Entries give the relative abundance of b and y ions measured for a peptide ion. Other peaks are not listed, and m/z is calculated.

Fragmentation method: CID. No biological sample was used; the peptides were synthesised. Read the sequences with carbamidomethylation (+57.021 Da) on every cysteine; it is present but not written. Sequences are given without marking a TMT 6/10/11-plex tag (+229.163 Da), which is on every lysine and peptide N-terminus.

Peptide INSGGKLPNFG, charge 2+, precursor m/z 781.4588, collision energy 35
1219.663   27 [y10], 1128.714   28 [b7], 1105.620   13 [y9], 1018.588   10 [y8], 1015.630   20 [b6],
961.567   6 [y7], 904.545   31 [y6], 743.943   100 [b10^2+], 670.409   76 [b9^2+], 658.372   5 [b5],
613.387   7 [b8^2+], 610.335   1 [y10^2+], 601.351   6 [b4], 564.861   78 [b7^2+], 553.314   2 [y9^2+],
547.287   6 [y5], 544.329   7 [b3], 508.319   37 [b6^2+], 457.297   11 [b2], 452.776   1 [y6^2+],
434.203   13 [y4], 343.254   12 [b1]

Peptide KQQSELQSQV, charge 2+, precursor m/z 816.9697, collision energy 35
1387.795   4 [b8], 1300.763   11 [b7], 1172.704   15 [b6], 1059.620   14 [b5], 1046.511   1 [y9],
930.577   4 [b4], 843.545   6 [b3], 790.394   1 [y7], 758.430   56 [b9^2+], 715.487   5 [b2],
703.362   9 [y6], 694.401   35 [b8^2+], 650.885   100 [b7^2+], 587.428   17 [b1], 586.856   20 [b6^2+],
574.320   1 [y5], 530.314   32 [b5^2+], 333.177   1 [y3]

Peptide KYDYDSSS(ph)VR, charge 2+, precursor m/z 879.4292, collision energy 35
1583.740   2 [b9], 1484.671   3 [b8], 1317.673   2 [b7], 1230.641   4 [b6], 1171.430   3 [y9],
1143.609   100 [b5], 1028.582   5 [b4], 1008.367   2 [y8], 893.340   20 [y7], 865.518   65 [b3],
792.373   3 [b9^2+], 750.491   7 [b2], 742.839   3 [b8^2+], 730.277   3 [y6], 659.340   1 [b7^2+],
615.824   5 [b6^2+], 615.250   24 [y5], 587.428   7 [b1], 441.186   2 [y3], 274.187   7 [y2]

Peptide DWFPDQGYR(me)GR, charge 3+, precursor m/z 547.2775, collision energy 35
890.425   46 [b5], 750.401   1 [y6], 733.357   3 [b10^2+], 704.846   2 [b9^2+], 678.345   15 [b3],
648.318   15 [y10^2+], 531.276   5 [b2], 481.744   4 [y8^2+], 375.704   100 [y6^2+], 345.197   6 [b1],
311.675   1 [y5^2+], 232.140   2 [y2]

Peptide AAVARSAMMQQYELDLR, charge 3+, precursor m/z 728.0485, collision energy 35
1374.718   1 [b11], 1246.660   2 [b10], 1118.601   2 [b9], 1004.513   2 [b16^2+], 987.561   1 [b8],
947.971   100 [b15^2+], 941.469   2 [y16^2+], 936.479   1 [y7], 890.458   7 [b14^2+], 856.520   1 [b7],
833.916   20 [b13^2+], 820.898   1 [y13^2+], 808.420   2 [y6], 769.394   8 [b12^2+], 687.863   9 [b11^2+],
645.357   1 [y5], 623.833   3 [b10^2+], 559.804   1 [b9^2+], 542.350   1 [b4], 516.314   2 [y4],
471.313   1 [b3], 372.244   1 [b2], 288.203   29 [y2]

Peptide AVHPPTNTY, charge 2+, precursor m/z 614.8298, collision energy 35
832.488   1 [b6], 829.384   3 [y7], 692.325   100 [y6], 634.387   2 [b4], 595.272   4 [y5],
537.335   100 [b3], 524.293   9 [b8^2+], 473.769   14 [b7^2+], 464.730   3 [y8^2+], 416.748   4 [b6^2+],
400.276   13 [b2], 301.207   4 [b1]

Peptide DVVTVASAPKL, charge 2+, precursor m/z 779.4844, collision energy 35
1213.772   11 [y10], 1114.703   30 [y9], 1069.609   1 [b9], 1015.635   53 [y8], 972.556   13 [b8],
914.587   26 [y7], 901.519   25 [b7], 815.519   85 [y6], 814.487   45 [b6], 744.482   56 [y5],
743.450   43 [b5], 713.937   31 [b10^2+], 657.450   28 [y4], 644.382   35 [b4], 607.390   2 [y10^2+],
586.413   100 [y3], 557.855   4 [y9^2+], 543.334   41 [b3], 489.360   3 [y2], 457.797   1 [y7^2+],
444.266   37 [b2], 345.197   33 [b1]

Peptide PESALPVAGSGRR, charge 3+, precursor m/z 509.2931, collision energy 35
994.577   1 [b8], 923.540   6 [b7], 824.472   1 [b6], 799.453   11 [y8], 727.419   100 [b5],
702.401   8 [y7], 676.380   59 [b12^2+], 614.335   58 [b4], 603.332   31 [y6], 600.328   4 [y12^2+],
543.298   10 [b3], 535.807   25 [y11^2+], 532.295   24 [y5], 492.291   7 [y10^2+], 475.274   7 [y4],
456.772   9 [y9^2+], 456.266   16 [b2], 400.230   50 [y8^2+], 388.242   4 [y3], 351.704   2 [y7^2+],
331.220   1 [y2], 302.170   10 [y6^2+], 266.651   3 [y5^2+], 175.119   14 [y1]

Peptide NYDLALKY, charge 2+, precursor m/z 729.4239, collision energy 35
1114.635   11 [y7], 951.571   15 [y6], 919.509   17 [b6], 836.544   81 [y5], 806.425   22 [b5],
735.387   8 [b4], 723.460   12 [y4], 652.423   28 [y3], 638.887   56 [b7^2+], 622.303   100 [b3],
557.821   1 [y7^2+], 539.339   25 [y2], 507.276   11 [b2], 476.289   1 [y6^2+], 344.213   13 [b1]

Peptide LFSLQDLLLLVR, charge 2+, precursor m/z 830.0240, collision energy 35
1484.929   6 [b11], 1385.861   8 [b10], 1316.794   42 [y11], 1272.776   14 [b9], 1169.725   31 [y10],
1159.692   20 [b8], 1082.693   13 [y9], 1046.608   21 [b7], 969.609   19 [y8], 933.524   100 [b6],
841.551   9 [y7], 818.497   8 [b5], 726.524   100 [y6], 690.439   16 [b4], 613.440   6 [y5],
577.355   21 [b3], 500.355   7 [y4], 490.323   20 [b2], 387.271   5 [y3], 343.254   30 [b1],
274.187   2 [y2]

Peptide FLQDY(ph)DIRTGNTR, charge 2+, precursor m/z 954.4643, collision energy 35
1733.810   3 [b12], 1632.762   1 [b11], 1531.690   6 [y12], 1518.719   1 [b10], 1461.698   1 [b9],
1418.606   5 [y11], 1360.650   8 [b8], 1290.547   8 [y10], 1204.549   10 [b7], 1175.521   58 [y9],
1091.465   92 [b6], 976.438   3 [b5], 932.491   52 [y8], 867.409   23 [b12^2+], 817.464   88 [y7],
816.885   7 [b11^2+], 766.349   10 [y12^2+], 759.863   4 [b10^2+], 733.408   100 [b4], 731.352   3 [b9^2+],
709.807   2 [y11^2+], 704.380   7 [y6], 680.829   3 [b8^2+], 645.777   5 [y10^2+], 618.381   17 [b3],
588.264   6 [y9^2+], 548.279   12 [y5], 490.323   12 [b2], 447.231   7 [y4], 409.236   1 [y7^2+],
390.210   1 [y3], 377.239   15 [b1]

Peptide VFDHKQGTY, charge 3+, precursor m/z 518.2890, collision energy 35
825.467   13 [y5], 728.393   4 [b4], 686.393   11 [b8^2+], 635.869   17 [b7^2+], 612.814   4 [y8^2+],
607.358   19 [b6^2+], 591.334   46 [b3], 543.329   100 [b5^2+], 481.766   20 [y6^2+], 476.307   4 [b2],
468.209   13 [y4], 364.700   28 [b4^2+], 329.239   4 [b1], 283.129   6 [y2], 182.081   4 [y1]